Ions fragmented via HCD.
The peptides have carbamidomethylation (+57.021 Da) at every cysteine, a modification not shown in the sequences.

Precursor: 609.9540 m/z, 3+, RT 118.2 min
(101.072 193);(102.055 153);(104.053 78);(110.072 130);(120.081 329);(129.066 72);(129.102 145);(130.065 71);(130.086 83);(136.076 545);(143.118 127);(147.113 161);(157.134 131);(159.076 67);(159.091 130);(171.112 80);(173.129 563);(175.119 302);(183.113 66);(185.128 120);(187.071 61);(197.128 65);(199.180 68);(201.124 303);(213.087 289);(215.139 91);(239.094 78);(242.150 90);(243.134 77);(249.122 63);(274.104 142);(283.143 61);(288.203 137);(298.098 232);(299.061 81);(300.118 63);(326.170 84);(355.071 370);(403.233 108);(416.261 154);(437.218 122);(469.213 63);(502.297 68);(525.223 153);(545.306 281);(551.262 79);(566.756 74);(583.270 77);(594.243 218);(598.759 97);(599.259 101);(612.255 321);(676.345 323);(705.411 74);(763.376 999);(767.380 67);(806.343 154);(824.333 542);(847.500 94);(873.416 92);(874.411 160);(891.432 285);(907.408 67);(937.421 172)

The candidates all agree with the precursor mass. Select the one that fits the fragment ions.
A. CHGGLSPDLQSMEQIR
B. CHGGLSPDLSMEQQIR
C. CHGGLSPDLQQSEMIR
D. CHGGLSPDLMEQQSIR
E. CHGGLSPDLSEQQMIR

Answer: A, CHGGLSPDLQSMEQIR.

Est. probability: 0.99
Marked peaks:
101.072,immonium Q
102.055,immonium E
104.053,immonium M
110.072,immonium H
143.118,GL-CO internal
171.112,GL internal
173.129,LS-CO internal
175.119,y1
183.113,LS-H2O internal
201.124,LS internal
213.087,PD internal
242.150,LQ internal
288.203,y2
298.098,b2
300.118,SPD internal
326.170,PDL internal
416.261,y3
437.218,y7-H2O(2+)
469.213,b9(2+)
525.223,b5
545.306,y4
594.243,b6-H2O
612.255,b6
676.345,y5
763.376,y6
824.333,b8
873.416,y7-H2O
874.411,y7-NH3
891.432,y7
937.421,b9